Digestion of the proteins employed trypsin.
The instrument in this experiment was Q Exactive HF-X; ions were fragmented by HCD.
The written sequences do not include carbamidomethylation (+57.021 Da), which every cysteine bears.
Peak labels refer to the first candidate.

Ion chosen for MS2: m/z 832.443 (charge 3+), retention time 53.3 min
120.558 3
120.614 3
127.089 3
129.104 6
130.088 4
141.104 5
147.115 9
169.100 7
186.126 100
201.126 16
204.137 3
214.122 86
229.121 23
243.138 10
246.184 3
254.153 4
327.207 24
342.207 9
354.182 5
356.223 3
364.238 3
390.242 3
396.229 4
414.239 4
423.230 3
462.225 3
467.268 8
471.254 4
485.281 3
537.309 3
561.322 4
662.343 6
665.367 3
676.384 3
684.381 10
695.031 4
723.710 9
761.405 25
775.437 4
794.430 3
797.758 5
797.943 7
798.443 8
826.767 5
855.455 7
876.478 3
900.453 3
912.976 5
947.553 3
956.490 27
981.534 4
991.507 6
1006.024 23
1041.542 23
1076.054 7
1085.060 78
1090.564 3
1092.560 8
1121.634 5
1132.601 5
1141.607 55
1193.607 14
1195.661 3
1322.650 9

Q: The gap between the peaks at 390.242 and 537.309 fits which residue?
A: Here the gap is 147.067, a match for phenylalanine (F) with its residue mass of 147.068.

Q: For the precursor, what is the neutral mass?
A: It is 2494.307 Da, since (m/z − 1.00728) × 3 gives that value.

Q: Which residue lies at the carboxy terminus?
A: Lysine (K)

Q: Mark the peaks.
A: 186.126 (a2), 214.122 (b2), 1085.060 (y20 2+), 1141.607 (y21 2+), 956.490 (y17 2+), 761.405 (y21 3+), 327.207 (b3), 1006.024 (y18 2+), 1041.542 (y19 2+), 201.126 (IS internal), 684.381 (y6), 147.115 (y1), 723.710 (y20 3+), 798.443 (b15 2+), 467.268 (b5-H2O), 855.455 (y15 2+), 797.943 (y14 2+), 1076.054 (y20-H2O 2+), 129.104 (y1-H2O), 1132.601 (y21-H2O 2+), 826.767 (parent-NH3 3+), 912.976 (y16 2+), 414.239 (b4), 981.534 (y9-H2O), 130.088 (y1-NH3), 396.229 (b4-H2O), 390.242 (y4), 676.384 (y12 2+), 246.184 (y2), 1195.661 (y11), 537.309 (y5), 794.430 (y22 3+), 485.281 (b5), 900.453 (y8)

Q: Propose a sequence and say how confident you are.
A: NVISAVSDDKDRPVVTDFFGSVK, 99%
Apparently also in the isolation window: DLLETTDTLSLEEGK, 2+, precursor 832.43. Ions: 204.137 (y2), 229.121 (b2), 342.207 (b3), 462.225 (y4), 471.254 (b4), 662.343 (y6), 876.478 (y8), 991.507 (y9), 1092.560 (y10), 1193.607 (y11), 1322.650 (y12)